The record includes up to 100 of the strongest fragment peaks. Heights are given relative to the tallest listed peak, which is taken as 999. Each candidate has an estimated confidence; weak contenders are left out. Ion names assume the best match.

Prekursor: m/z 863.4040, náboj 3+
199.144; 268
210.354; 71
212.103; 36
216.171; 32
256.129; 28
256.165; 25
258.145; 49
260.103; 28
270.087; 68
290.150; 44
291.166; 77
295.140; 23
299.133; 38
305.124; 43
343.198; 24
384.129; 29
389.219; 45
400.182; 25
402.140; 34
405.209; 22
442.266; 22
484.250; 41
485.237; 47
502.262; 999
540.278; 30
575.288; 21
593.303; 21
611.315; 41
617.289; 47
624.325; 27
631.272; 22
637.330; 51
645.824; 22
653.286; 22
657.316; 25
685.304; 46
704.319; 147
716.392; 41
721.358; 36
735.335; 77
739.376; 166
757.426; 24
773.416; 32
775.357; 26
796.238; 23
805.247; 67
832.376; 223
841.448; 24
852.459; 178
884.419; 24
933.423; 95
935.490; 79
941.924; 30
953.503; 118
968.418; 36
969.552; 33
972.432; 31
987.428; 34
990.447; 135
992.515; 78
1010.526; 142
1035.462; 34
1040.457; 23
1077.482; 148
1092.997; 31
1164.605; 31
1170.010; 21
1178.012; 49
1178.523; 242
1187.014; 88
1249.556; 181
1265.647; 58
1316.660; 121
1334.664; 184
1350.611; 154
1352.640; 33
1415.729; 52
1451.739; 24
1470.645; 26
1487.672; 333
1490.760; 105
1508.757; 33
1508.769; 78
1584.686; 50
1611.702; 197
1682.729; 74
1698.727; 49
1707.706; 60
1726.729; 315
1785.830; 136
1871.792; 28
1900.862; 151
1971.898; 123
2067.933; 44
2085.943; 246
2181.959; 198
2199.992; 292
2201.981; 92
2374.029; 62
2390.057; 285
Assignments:
y3 291.166
y4 405.209
y5 502.262
y6 617.289
y7 704.319
y8 775.357
y9 832.376
y10 933.423
y11 990.447
y12 1077.482
y13 1178.523
y14 1249.556
y15 1350.611
y16 1487.672
y19 1785.830
y20 1900.862
y22 2085.943
y23 2199.992
y24 2390.057
b2 199.144
b3 389.219
b20 1971.898
y5-H2O 484.250
y5-NH3 485.237
y11-H2O 972.432
y16-NH3 1470.645
y16-H2O^2 735.335
y19-H2O^2 884.419
y20-H2O^2 941.924
y22-H2O 2067.933
y23-H2O 2181.959
y24-NH3^2 1187.014
b21-NH3^2 1035.462
internal-PN 212.103
internal-VW(kyn) 290.150
internal-PNS 299.133
internal-W(kyn)N 305.124
Candidate: VVW(kyn)NNADNAIHTATSGTGASDPNSGK
Est. probability: 90%
Theoretical neutral mass: 2587.1899 Da
Error: +0.1 ppm
Matched intensity: 59%
Source protein: Putative blue (Type 1) copper domain protein (NVIE_027550, A0A060HVG4)

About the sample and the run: The material is from Nitrososphaera viennensis EN76. The sample: strain: EN76; material: membrane fraction; medium: freshwater medium with ammonium chloride and pyruvate; setting: continuous bioreactor culture; extract: n-dodecyl-beta-D-maltoside solubilised membrane proteins, gel bands. Protease: trypsin. Data were collected on Q Exactive HF. Multiply charged fragments may be listed at their singly charged m/z, since the data were charge-deconvoluted.